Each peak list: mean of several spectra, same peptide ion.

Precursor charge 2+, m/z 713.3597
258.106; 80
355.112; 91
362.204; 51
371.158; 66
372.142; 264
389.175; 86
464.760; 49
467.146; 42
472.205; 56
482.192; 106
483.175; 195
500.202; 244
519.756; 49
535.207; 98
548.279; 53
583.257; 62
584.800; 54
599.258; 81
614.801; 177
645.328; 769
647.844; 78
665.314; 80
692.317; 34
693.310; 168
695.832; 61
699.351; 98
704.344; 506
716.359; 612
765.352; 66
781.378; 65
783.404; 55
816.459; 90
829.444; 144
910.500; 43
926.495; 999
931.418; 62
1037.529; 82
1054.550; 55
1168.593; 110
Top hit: QENQPIAPWNTK
Estimated probability: 0.99
PTMs: none
Calculated mass: 1424.7048 Da
Share of listed intensity explained: 78%
Backbone bonds with an ion: 8 of 11
Explained peaks: 362.204 (y3), 548.279 (y4), 645.328 (y5), 716.359 (y6), 829.444 (y7), 926.495 (y8), 1054.550 (y9), 1168.593 (y10), 584.800 (y10++), 258.106 (b2), 372.142 (b3), 500.202 (b4), 781.378 (b7), 1037.529 (y9-NH3), 355.112 (b3-NH3), 482.192 (b4-H2O), 483.175 (b4-NH3), 692.317 (b6-H2O), 693.310 (b6-NH3), 472.205 (a4), 704.344 (parent-H2O++)

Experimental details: The biological source of the sample is Zea mays. Fragmentation method: CID.